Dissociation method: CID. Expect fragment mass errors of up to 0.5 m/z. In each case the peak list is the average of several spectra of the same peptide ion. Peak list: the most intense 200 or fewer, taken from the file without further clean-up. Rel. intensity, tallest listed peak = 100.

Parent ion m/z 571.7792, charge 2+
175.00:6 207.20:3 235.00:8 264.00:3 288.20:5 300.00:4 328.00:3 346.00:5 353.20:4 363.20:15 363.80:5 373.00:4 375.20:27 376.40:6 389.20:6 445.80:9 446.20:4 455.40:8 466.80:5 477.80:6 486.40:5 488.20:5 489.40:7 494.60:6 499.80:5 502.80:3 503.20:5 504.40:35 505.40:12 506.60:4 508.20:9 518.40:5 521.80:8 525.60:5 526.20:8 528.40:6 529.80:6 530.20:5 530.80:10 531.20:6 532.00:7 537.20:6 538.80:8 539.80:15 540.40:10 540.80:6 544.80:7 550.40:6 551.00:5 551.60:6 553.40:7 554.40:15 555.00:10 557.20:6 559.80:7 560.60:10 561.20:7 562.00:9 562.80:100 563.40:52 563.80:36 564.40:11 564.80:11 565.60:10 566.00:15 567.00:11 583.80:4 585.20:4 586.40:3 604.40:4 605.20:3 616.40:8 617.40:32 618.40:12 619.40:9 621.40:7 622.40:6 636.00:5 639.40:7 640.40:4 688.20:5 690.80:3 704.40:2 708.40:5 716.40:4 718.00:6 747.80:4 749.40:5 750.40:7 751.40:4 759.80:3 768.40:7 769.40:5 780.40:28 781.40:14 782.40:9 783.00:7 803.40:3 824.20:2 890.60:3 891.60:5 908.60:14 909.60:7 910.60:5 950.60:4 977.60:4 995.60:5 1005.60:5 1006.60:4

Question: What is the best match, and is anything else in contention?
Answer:
1) M(ox)SQYLESLR - firm

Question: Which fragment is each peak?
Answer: 288.20 (y2); 375.20 (y3); 504.40 (y4); 617.40 (y5); 780.40 (y6); 908.60 (y7); 995.60 (y8); 363.20 (b3); 526.20 (b4); 639.40 (b5); 768.40 (b6); 977.60 (y8-H2O); 508.20 (b4-H2O); 621.40 (b5-H2O); 750.40 (b6-H2O); 207.20 (a2); 562.80 (p-H2O++); 376.40 (y3 iso1); 505.40 (y4 iso1); 618.40 (y5 iso1); 640.40 (b5 iso1); 781.40 (y6 iso1); 909.60 (y7 iso1)

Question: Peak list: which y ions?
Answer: y2, y3, y4, y5, y6, y7 and y8.